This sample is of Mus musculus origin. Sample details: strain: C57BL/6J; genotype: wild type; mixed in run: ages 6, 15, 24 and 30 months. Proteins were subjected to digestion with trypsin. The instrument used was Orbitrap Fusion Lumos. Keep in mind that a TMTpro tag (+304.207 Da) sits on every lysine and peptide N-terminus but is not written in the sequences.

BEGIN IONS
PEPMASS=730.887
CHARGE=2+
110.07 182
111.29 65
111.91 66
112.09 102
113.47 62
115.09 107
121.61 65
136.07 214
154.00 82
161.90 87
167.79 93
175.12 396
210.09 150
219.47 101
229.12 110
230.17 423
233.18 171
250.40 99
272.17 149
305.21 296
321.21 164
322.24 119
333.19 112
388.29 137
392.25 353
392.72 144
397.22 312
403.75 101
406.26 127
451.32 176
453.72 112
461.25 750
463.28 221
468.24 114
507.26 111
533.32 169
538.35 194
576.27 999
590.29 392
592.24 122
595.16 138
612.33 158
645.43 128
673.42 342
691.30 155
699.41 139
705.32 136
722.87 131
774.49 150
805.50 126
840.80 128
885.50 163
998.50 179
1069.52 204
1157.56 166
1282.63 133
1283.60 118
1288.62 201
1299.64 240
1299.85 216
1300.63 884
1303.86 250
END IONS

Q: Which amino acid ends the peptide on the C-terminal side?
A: The residue is arginine (R).

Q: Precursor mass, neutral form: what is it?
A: Neutral mass: 1459.759 Da; formula: (m/z − 1.00728) × 2.

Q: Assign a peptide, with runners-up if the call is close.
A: SAPLPN[Deamidated]DSQAR (high, 99%)

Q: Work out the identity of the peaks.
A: 576.27 y5, 461.25 y4, 175.12 y1, 392.25 b1, 673.42 b4, 305.21 cleaved tag, 463.28 b2, 1069.52 y10, 998.50 y9, 885.50 b6, 691.30 y6, 645.43 a4, 112.09 imm R-NH3

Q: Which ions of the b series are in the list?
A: b1, b2, b4 and b6.

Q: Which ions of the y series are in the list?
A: y1, y4, y5, y6, y9 and y10.

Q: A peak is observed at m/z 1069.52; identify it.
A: That's y10 at m/z 1069.52, in other words the last 10 residues (APLPNDSQAR), charge 1+.